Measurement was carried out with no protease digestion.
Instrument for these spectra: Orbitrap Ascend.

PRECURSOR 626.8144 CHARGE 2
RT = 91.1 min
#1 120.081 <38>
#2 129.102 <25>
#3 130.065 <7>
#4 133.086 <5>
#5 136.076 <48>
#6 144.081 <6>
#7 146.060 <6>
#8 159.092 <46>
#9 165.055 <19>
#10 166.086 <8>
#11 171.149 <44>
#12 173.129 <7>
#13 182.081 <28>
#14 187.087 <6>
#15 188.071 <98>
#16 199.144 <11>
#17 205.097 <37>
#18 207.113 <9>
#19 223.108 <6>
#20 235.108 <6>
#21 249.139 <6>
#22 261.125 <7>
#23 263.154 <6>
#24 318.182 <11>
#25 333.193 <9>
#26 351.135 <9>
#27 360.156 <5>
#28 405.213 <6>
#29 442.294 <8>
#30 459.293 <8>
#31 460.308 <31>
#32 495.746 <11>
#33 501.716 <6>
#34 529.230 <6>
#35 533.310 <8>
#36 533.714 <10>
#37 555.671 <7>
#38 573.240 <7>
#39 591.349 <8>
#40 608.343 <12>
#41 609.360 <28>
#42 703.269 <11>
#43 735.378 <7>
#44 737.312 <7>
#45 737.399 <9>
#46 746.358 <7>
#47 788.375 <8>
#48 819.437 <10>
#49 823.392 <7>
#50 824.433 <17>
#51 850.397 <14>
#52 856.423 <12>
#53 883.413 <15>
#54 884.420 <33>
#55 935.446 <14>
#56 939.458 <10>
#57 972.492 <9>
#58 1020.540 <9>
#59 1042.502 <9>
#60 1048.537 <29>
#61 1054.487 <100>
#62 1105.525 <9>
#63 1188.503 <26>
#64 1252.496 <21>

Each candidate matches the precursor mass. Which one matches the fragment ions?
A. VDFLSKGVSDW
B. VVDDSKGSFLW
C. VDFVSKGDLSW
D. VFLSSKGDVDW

The answer is B. How many b and y ions match? 2 for A, 10 for B, 3 for C and 2 for D.

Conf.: 99%
Labelled peaks:
120.081 → immonium F
159.092 → immonium W
171.149 → a2
187.087 → y1-H2O
199.144 → b2
205.097 → y1
318.182 → y2
405.213 → internal GSFL
737.399 → y6
788.375 → b8
824.433 → y7
935.446 → b9
939.458 → y8
1020.540 → a10
1048.537 → b10
1054.487 → y9